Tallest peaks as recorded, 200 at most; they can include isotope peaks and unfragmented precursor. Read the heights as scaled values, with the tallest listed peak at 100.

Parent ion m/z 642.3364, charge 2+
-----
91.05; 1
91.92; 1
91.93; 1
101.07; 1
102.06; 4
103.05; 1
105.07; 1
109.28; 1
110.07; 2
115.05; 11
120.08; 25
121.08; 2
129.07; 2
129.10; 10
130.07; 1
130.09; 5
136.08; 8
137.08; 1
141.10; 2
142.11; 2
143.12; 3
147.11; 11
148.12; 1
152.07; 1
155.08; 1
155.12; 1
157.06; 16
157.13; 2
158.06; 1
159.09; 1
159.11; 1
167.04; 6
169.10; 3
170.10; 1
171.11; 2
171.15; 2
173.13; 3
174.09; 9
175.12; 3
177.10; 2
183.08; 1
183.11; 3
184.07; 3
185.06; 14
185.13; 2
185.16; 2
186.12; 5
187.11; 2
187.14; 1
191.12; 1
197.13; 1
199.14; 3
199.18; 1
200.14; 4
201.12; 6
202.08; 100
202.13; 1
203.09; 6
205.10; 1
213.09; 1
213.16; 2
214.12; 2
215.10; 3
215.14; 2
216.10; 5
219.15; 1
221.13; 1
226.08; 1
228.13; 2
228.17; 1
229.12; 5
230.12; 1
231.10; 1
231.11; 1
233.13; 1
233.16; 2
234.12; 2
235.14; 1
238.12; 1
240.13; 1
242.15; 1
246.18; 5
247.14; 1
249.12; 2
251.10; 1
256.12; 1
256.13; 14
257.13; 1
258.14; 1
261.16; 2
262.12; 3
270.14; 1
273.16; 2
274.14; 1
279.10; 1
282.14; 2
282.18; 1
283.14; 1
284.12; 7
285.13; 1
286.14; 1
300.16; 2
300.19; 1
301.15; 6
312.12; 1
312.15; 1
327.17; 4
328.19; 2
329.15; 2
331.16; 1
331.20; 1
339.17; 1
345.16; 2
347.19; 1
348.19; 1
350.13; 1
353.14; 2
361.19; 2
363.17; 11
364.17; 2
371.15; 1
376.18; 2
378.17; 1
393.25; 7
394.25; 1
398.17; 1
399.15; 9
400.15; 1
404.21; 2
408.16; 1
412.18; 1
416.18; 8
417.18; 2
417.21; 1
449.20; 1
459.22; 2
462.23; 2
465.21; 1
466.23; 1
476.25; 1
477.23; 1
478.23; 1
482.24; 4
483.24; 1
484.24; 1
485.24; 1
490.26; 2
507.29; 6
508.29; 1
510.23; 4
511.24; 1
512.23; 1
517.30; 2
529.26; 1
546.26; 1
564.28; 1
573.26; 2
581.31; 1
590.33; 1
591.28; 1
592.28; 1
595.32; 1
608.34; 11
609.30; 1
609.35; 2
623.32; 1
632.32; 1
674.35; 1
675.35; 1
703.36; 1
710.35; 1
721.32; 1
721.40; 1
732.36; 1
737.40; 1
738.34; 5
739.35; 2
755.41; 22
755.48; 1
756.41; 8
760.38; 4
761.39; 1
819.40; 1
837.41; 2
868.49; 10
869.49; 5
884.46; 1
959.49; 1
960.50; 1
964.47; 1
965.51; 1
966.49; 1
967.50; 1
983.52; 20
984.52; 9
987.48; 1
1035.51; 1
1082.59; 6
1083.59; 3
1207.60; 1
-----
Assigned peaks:
  120.08 Imm-F
  121.08 Imm-F isotope
  129.10 y1-H2O
  130.09 y1-NH3
  147.11 y1
  148.12 y1 isotope
  174.09 a2
  184.07 b2-H2O
  185.06 b2-NH3
  186.12 internal-NV-CO
  187.11 internal-VD-CO
  201.12 internal-DI-CO
  202.08 b2
  202.13 internal-DI-CO isotope
  203.09 b2 isotope
  214.12 internal-NV
  215.10 internal-VD
  216.10 internal-TN
  219.15 internal-FV-CO
  221.13 internal-FT-CO
  228.17 y2-H2O
  229.12 internal-DI
  230.12 internal-DI isotope
  231.11 internal-FT-H2O
  233.16 internal-IF-CO
  234.12 internal-NF-CO
  246.18 y2
  247.14 internal-FV
  249.12 internal-FT
  261.16 internal-IF
  262.12 internal-NF
  273.16 a3
  283.14 b3-H2O
  284.12 b3-NH3
  285.13 b3-NH3 isotope
  301.15 b3
  328.19 internal-VDI
  329.15 internal-NVD
  345.16 internal-FTN-H2O
  361.19 internal-NFV
  363.17 internal-FTN
  364.17 internal-FTN isotope
  376.18 internal-DIF
  393.25 y3
  394.25 y3 isotope
  398.17 b4-H2O
  399.15 b4-NH3
  400.15 b4-NH3 isotope
  416.18 b4
  417.18 b4 isotope
  462.23 internal-TNFV
  476.25 internal-IFTN
  477.23 internal-DIFT
  490.26 y4-NH3
  507.29 y4
  508.29 y4 isotope
  510.23 internal-FTNF
  511.24 internal-FTNF isotope
  512.23 b5-NH3
  529.26 b5
  590.33 y5-H2O
  608.34 y5
  609.35 y5 isotope
  737.40 y6-H2O
  755.41 y6
  756.41 y6 isotope
  868.49 y7
  869.49 y7 isotope
  965.51 y8-H2O
  966.49 y8-NH3
  967.50 y8-NH3 isotope
  983.52 y8
  984.52 y8 isotope
  1082.59 y9
  1083.59 y9 isotope
Candidates: {"SNVDIFTNFVK": "99%"}
Mods: none | Molecular formula: C59H90N14O18 | Monoisotopic mass: 1282.6558 Da | Precursor error: +1.9 ppm | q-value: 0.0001 | Protein match: NurA domain-containing protein (COPRO5265_0517, B5Y7X8) | Residues: 205-215 | Observed mass: 1282.658 Da

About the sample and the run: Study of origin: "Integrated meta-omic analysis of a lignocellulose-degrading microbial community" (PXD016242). Proteolysis: trypsin. Precursors were fragmented using HCD; instrument: Q Exactive.